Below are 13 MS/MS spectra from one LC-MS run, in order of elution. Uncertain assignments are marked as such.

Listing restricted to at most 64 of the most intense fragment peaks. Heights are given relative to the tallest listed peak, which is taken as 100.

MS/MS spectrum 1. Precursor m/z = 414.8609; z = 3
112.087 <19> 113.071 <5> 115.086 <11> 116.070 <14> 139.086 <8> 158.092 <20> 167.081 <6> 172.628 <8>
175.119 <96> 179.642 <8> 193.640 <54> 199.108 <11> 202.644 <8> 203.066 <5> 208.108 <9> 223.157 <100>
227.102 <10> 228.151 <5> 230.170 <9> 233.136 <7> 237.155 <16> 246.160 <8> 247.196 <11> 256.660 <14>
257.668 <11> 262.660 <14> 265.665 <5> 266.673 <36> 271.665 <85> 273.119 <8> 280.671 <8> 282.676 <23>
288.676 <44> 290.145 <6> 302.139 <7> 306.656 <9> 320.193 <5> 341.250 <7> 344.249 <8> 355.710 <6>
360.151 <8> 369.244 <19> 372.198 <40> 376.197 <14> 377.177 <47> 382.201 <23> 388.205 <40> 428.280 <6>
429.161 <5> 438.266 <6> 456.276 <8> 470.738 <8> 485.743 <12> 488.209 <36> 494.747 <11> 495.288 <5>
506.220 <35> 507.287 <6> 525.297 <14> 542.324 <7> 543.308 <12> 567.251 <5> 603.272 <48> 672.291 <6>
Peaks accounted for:
y1 175.119
b3-H3PO4^2 271.665
b1^2 193.640
y5 603.272
y3 377.177
y4-H2O 488.209
y4 506.220
parent-H3PO4^3 382.201
y1-NH3 158.092
Imm-R-NH3 112.087
b2^2 237.155
b7-H3PO4^2 485.743
PE-CO internal 199.108
PE internal 227.102
whole tag 230.170
y3-NH3 360.151
y2-NH3 273.119
b2-NH3 456.276
y5^2 302.139
b3-H3PO4 542.324
y2 290.145
y6-H3PO4 672.291
b2-H2O^2 228.151
b4-H3PO4^2 320.193
PESD internal 429.161
SD internal 203.066
Candidates, best first:
1) [TMT6plex]-RSS[Phospho]PESDR, probability 0.98

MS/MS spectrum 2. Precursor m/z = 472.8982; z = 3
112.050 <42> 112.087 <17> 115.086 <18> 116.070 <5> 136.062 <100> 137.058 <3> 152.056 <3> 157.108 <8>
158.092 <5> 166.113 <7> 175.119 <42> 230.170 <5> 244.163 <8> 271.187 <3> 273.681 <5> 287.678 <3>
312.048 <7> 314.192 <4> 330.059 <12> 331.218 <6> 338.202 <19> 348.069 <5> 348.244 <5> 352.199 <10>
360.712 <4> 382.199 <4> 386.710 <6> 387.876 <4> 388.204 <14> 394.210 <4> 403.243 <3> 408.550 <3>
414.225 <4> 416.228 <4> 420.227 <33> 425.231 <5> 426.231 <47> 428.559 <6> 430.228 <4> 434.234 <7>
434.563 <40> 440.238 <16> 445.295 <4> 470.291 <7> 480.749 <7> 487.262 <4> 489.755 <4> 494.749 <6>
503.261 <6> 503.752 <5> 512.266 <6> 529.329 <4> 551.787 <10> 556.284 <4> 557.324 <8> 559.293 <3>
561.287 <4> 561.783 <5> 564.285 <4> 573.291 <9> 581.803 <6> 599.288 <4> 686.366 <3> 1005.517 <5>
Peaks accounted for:
y1 175.119
Imm-R-NH3 112.087
parent-H3PO4^3 440.238
b4^2 352.199
y1-H2O 157.108
b3-NH3 557.324
b2^2 244.163
y2^2 166.113
b2-NH3 470.291
b1 331.218
b7-H3PO4^2 494.749
b5-H3PO4^2 386.710
whole tag 230.170
y1-NH3 158.092
y2-NH3 314.192
b6-H3PO4^2 430.228
b4-NH3 686.366
b3^2 287.678
Candidates, best first:
1) [TMT6plex]-TRSES[Phospho]SERR, probability 0.85
2) [TMT6plex]-TRSESS[Phospho]ERR, probability 0.15

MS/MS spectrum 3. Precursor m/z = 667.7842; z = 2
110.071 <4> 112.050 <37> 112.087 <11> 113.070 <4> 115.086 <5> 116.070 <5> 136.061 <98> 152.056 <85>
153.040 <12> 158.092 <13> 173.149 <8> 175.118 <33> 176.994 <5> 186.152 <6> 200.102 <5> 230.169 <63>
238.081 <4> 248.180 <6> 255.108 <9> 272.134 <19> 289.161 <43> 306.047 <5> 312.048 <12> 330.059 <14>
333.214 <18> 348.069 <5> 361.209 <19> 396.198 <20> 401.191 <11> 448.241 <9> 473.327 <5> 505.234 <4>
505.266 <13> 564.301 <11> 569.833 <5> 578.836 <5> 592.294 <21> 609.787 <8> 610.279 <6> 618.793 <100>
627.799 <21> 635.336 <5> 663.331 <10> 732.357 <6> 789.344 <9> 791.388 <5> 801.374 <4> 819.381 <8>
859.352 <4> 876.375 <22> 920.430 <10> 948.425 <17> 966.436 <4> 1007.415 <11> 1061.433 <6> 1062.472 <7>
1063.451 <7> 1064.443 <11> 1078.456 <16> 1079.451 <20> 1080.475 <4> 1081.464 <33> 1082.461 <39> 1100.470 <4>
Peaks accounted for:
parent-H3PO4^2 618.793
whole tag 230.169
y2 289.161
y1 175.118
y9-H3PO4 876.375
b4 592.294
y2-NH3 272.134
b1 361.209
a1 333.214
b8-H3PO4 948.425
y1-NH3 158.092
b3 505.266
Imm-R-NH3 112.087
a4 564.301
b5 663.331
b2 448.241
y8-H3PO4 789.344
b7-H3PO4 819.381
b9-H3PO4 1062.472
b6-H3PO4 732.357
a5 635.336
y4 505.234
Candidates, best first:
1) [TMT6plex]-MSGSAS[Phospho]SENR, probability 0.95

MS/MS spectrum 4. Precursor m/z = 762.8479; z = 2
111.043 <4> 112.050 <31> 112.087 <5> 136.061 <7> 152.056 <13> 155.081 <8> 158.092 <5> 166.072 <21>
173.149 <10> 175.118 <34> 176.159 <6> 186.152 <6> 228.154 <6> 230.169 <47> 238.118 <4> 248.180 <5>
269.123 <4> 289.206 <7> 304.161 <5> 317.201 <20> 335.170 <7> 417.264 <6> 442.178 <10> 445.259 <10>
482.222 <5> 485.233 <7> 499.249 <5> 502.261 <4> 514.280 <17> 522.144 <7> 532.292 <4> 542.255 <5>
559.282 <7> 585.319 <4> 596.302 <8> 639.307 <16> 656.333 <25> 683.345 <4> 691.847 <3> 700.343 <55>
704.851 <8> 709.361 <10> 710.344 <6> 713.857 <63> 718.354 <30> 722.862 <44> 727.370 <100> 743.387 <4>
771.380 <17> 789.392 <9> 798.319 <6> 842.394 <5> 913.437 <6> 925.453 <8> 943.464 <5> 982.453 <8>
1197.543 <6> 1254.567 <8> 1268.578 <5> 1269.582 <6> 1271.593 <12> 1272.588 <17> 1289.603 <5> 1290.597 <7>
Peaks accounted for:
y7 727.370
parent-H3PO4^2 713.857
b5-H3PO4 700.343
whole tag 230.169
y1 175.118
y6 656.333
b1 317.201
b6-H3PO4 771.380
b3-H3PO4 514.280
y6-NH3 639.307
b2 445.259
y7-H2O 709.361
y10-H3PO4 982.453
b8-H3PO4 925.453
PG internal 155.081
y5 559.282
a1 289.206
y4-NH3 485.233
y7-NH3 710.344
a2 417.264
b5 798.319
y9 913.437
y5-NH3 542.255
y8 842.394
Imm-R-NH3 112.087
y1-NH3 158.092
PGPTE internal 482.222
y2 304.161
y4 502.261
b4-H3PO4 585.319
Candidates, best first:
1) [TMT6plex]-SQS[Phospho]ADAPGPTER, probability 0.99

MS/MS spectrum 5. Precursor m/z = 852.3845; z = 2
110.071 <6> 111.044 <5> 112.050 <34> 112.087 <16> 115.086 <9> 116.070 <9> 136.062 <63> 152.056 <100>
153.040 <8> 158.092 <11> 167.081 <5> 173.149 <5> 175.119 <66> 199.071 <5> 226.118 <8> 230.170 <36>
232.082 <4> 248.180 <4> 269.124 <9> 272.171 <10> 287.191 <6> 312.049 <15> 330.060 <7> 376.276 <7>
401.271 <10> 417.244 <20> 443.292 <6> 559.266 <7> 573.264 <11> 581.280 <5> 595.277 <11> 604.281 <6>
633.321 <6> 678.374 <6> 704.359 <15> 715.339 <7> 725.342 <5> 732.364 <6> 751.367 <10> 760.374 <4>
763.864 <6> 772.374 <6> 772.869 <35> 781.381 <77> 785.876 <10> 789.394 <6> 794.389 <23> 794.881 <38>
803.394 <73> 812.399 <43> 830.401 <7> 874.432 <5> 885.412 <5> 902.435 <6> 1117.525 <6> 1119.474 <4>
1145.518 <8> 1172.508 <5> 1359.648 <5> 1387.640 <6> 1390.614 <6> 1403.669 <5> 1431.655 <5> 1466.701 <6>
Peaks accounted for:
parent-H3PO4^2 803.394
y1 175.119
whole tag 230.170
y3 417.244
Imm-R-NH3 112.087
y6 704.359
y1-NH3 158.092
b9-H3PO4^2 595.277
b4-NH3 715.339
b4 732.364
b6-H3PO4 902.435
b2 443.292
b1 287.191
y5 633.321
y8-H3PO4 874.432
Candidates, best first:
1) [TMT6plex]-GRC[Carbamidomethyl]ETS[Phospho]ASELER, probability 0.85
2) [TMT6plex]-GRC[Carbamidomethyl]ET[Phospho]SASELER, probability 0.10

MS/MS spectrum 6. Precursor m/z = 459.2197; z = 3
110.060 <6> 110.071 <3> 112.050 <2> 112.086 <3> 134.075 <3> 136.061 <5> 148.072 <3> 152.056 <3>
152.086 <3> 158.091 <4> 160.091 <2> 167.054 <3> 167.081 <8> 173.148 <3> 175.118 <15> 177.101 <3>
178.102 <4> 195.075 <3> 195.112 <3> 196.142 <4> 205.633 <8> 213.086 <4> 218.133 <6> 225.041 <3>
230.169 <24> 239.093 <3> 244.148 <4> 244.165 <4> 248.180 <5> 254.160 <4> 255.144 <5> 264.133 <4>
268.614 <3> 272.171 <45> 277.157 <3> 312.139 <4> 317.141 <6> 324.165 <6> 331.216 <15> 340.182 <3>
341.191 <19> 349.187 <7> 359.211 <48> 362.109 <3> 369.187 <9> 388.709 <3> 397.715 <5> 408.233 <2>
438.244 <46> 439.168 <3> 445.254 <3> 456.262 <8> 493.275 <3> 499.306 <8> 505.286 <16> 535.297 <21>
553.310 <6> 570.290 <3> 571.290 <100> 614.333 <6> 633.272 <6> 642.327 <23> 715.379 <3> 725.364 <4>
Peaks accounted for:
b3 571.290
b1 359.211
y4-H3PO4 438.244
y2 272.171
whole tag 230.169
b4 642.327
y5-H3PO4 535.297
y3-H3PO4 341.191
a1 331.216
y1 175.118
b2 456.262
a4 614.333
y5^2 317.141
y5 633.272
y2-NH3 255.144
b5-H2O 725.364
y1-NH3 158.091
y2-H2O 254.160
PD internal 213.086
y4^2 268.614
PP internal 195.112
Imm-R-NH3 112.086
PPS[Phospho] internal 362.109
y3 439.168
Candidates, best first:
1) [TMT6plex]-EPDATPPS[Phospho]PR, probability 0.99

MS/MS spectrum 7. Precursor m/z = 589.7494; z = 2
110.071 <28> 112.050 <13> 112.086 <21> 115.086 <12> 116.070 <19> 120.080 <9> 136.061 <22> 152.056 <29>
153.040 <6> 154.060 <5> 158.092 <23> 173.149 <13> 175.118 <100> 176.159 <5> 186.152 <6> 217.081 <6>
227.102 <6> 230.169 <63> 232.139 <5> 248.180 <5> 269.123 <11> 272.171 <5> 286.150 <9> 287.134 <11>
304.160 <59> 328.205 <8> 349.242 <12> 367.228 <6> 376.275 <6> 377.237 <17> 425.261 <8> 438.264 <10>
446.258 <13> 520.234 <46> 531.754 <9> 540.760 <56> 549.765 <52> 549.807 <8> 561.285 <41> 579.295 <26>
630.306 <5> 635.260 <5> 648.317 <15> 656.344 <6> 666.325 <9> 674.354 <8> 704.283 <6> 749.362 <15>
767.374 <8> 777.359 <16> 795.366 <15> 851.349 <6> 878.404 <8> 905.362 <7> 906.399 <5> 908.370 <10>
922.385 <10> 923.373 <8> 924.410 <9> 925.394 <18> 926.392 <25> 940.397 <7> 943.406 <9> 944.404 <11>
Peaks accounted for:
y1 175.118
whole tag 230.169
y2 304.160
parent-H3PO4^2 540.760
y4 520.234
b3-H3PO4 561.285
y1-NH3 158.092
Imm-R-NH3 112.086
b1 377.237
b5-H3PO4 777.359
b4-H3PO4 648.317
b2-H3PO4 446.258
a1 349.242
y2-NH3 287.134
Imm-F 120.080
y2-H2O 286.150
y6-H3PO4 704.283
SE internal 217.081
y5 635.260
b6-H3PO4 906.399
Candidates, best first:
1) [TMT6plex]-FS[Phospho]DSEER, probability 0.99

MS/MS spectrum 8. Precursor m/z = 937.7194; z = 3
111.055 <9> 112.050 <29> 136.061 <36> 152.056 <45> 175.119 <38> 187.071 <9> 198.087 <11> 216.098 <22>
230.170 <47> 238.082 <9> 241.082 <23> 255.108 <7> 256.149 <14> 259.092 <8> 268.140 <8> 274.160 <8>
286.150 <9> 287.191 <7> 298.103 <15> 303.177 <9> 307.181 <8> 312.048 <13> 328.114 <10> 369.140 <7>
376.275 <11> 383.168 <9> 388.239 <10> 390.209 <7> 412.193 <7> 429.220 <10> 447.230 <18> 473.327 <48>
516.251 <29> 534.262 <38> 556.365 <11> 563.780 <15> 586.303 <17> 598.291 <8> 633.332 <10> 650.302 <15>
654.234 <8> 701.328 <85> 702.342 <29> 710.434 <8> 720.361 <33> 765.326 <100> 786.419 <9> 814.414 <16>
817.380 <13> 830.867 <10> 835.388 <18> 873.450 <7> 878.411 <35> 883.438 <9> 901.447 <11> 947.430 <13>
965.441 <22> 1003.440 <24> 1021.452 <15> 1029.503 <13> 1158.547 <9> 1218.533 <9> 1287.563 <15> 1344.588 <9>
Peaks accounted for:
b5 765.326
b5-CH4SO 701.328
whole tag 230.170
y1 175.119
y5 534.262
b6 878.411
y7 720.361
y5-H2O 516.251
y10-H2O 1003.440
EE-H2O internal 241.082
b7 965.441
SQ internal 216.098
y4 447.230
y8 835.388
b4-CH4SO 586.303
b6-CH4SO 814.414
b4 650.302
y10 1021.452
y8-H2O 817.380
b7-H2O 947.430
b8-CH4SO 1029.503
SQ-H2O internal 198.087
b7-CH4SO 901.447
y4-H2O 429.220
b2 388.239
y6 633.332
EG internal 187.071
y12-H3PO4 1218.533
y2 303.177
b9-CH4SO 1158.547
y2-NH3 286.150
EE internal 259.092
y3 390.209
b1 287.191
Candidates, best first:
1) [TMT6plex]-GTM[Oxidation]DDISQEEGSS[Phospho]QGEDSVSGSQR, probability 0.70
2) [TMT6plex]-GTM[Oxidation]DDISQEEGS[Phospho]SQGEDSVSGSQR, probability 0.25

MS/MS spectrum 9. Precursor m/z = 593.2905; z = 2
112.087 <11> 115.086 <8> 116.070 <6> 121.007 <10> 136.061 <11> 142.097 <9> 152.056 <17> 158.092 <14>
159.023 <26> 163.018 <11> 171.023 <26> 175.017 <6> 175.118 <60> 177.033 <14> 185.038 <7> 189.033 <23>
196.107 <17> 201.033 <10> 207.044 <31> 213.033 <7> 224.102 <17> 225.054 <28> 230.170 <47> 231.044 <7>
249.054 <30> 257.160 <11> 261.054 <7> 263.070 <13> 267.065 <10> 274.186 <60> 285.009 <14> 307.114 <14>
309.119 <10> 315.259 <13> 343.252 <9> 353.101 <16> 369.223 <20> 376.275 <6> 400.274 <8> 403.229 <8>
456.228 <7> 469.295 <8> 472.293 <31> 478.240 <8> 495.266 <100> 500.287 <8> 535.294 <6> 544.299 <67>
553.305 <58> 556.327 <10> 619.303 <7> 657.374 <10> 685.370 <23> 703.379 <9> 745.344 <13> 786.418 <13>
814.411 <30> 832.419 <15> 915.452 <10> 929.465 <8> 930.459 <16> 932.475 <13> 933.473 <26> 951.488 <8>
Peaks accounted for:
parent-H3PO4^2 544.299
y1 175.118
y2 274.186
whole tag 230.170
b6-H3PO4 814.411
b5-H3PO4 685.370
y1-NH3 158.092
y7-H3PO4 745.344
a1 315.259
y2-NH3 257.160
Imm-R-NH3 112.087
b4-H3PO4 556.327
b1 343.252
b3-H3PO4 469.295
y3 403.229
b2 400.274
y5 619.303
Candidates, best first:
1) [TMT6plex]-LGS[Phospho]SEEVR, probability 0.95

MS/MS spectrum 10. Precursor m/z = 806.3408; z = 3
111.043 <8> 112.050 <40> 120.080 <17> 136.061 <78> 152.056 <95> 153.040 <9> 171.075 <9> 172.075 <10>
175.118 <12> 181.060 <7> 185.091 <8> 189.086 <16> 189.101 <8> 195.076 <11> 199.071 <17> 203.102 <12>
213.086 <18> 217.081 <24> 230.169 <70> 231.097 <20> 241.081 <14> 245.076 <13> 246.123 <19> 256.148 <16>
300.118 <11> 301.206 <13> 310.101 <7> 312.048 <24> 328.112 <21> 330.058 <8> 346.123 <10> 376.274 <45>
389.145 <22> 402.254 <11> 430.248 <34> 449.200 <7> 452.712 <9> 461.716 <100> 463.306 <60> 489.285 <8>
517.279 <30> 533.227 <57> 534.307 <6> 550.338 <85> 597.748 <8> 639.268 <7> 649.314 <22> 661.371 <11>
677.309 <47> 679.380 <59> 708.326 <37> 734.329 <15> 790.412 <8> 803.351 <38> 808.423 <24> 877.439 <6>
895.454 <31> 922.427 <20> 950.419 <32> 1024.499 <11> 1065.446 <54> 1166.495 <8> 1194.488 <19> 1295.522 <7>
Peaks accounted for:
y3 550.338
whole tag 230.169
y2 463.306
y4 679.380
b8-H3PO4 1065.446
b4 677.309
y1 376.274
b6-H3PO4 803.351
b2 430.248
b7-H3PO4 950.419
y6 895.454
b3 517.279
y5 808.423
ES internal 217.081
a4 649.314
DET-H2O internal 328.112
ET internal 231.097
b9-H3PO4 1194.488
ET-H2O internal 213.086
ES-H2O internal 199.071
Imm-F 120.080
ES-CO internal 189.086
b5 734.329
b1 301.206
DE internal 245.076
ET-CO internal 203.102
y4-H2O 661.371
y7 1024.499
a2 402.254
DET internal 346.123
y5-H2O 790.412
a3 489.285
y6-H2O 877.439
Candidates, best first:
1) [TMT6plex]-AESC[Carbamidomethyl]GS[Phospho]FDETESEESSK[TMT6plex], probability 0.99

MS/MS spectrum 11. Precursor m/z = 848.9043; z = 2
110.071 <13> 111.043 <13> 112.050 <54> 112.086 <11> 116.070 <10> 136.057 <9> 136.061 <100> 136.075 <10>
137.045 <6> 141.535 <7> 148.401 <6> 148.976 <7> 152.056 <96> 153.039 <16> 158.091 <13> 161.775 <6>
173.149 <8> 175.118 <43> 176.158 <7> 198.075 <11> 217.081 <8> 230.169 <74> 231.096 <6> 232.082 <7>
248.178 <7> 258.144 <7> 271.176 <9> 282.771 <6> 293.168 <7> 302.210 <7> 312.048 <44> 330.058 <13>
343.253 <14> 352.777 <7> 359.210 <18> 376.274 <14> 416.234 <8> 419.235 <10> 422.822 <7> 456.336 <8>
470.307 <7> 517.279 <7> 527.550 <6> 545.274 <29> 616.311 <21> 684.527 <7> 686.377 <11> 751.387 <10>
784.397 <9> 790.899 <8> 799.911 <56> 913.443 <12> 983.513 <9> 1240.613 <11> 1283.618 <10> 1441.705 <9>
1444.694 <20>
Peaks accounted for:
whole tag 230.169
parent-H3PO4^2 799.911
y1 175.118
b3 545.274
b4 616.311
b1 359.210
y1-NH3 158.091
b7 913.443
y6-H3PO4 686.377
Imm-R-NH3 112.086
y12-H3PO4 1240.613
y2-NH3 271.176
y9-H3PO4 983.513
b6 784.397
b2 416.234
y4-H3PO4 470.307
a3 517.279
Candidates, best first:
1) [TMT6plex]-EGEAPAESES[Phospho]LLR, probability 0.90
2) [TMT6plex]-EGEAPAES[Phospho]ESLLR, probability 0.10

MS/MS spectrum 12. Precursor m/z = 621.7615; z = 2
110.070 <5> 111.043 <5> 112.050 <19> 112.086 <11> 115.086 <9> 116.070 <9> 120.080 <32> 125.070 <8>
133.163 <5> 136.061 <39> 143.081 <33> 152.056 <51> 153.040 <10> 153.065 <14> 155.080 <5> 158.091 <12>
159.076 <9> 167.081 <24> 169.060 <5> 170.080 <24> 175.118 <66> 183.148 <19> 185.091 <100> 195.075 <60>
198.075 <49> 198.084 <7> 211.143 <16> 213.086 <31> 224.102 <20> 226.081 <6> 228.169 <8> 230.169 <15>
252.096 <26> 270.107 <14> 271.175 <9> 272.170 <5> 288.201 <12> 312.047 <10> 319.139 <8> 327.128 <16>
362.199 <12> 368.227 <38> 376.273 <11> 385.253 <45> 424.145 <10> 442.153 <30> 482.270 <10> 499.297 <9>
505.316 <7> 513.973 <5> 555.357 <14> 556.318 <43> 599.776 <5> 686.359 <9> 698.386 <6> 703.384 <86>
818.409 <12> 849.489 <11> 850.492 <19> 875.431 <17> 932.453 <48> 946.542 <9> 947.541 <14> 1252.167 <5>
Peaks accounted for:
y6 703.384
y1 175.118
y9 932.453
y3 385.253
y5 556.318
y3-NH3 368.227
Imm-F 120.080
b2-H3PO4 213.086
b5-H3PO4 442.153
PL-CO internal 183.148
y8 875.431
PL internal 211.143
b4-H3PO4 327.128
b3-H3PO4 270.107
y7 818.409
y1-NH3 158.091
y2 288.201
Imm-R-NH3 112.086
y4-NH3 482.270
y6-NH3 686.359
y4 499.297
y2-NH3 271.175
FGN internal 319.139
Candidates, best first:
1) [Acetyl]-ST[Phospho]GGDFGNPLR, probability 0.50
2) [Acetyl]-S[Phospho]TGGDFGNPLR, probability 0.50

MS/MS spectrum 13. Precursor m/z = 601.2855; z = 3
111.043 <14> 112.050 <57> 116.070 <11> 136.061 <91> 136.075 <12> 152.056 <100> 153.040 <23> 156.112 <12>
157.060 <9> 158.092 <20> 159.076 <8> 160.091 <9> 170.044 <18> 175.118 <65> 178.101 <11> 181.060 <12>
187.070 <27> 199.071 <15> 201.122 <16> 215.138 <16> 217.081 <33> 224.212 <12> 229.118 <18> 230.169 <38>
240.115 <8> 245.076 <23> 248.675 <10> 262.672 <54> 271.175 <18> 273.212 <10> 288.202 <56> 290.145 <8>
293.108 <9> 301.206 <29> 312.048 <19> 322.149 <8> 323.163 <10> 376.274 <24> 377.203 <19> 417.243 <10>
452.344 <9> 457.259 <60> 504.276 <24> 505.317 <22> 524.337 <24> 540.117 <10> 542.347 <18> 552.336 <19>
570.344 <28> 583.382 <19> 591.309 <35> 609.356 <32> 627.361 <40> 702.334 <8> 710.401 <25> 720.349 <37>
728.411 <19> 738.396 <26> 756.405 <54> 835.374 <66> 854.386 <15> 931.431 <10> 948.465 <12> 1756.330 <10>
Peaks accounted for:
y7 835.374
y1 175.118
b3-H3PO4 457.259
y2 288.202
b6-H3PO4 756.405
b5-H3PO4 627.361
whole tag 230.169
y6 720.349
y5 591.309
b1 301.206
b4-H3PO4 570.344
y4 504.276
y1-NH3 158.092
y2-NH3 271.175
b6 854.386
y8 948.465
y3 417.243
y8-NH3 931.431
a1 273.212
y6-H2O 702.334
Candidates, best first:
1) [TMT6plex]-ASS[Phospho]LGEIDESSELR, probability 0.65
2) [TMT6plex]-AS[Phospho]SLGEIDESSELR, probability 0.30

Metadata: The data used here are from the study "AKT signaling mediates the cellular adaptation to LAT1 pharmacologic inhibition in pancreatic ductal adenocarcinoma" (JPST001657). The sample was sourced from Homo sapiens. Enzymatic digestion was performed using trypsin. Mass spectrometer: Q Exactive.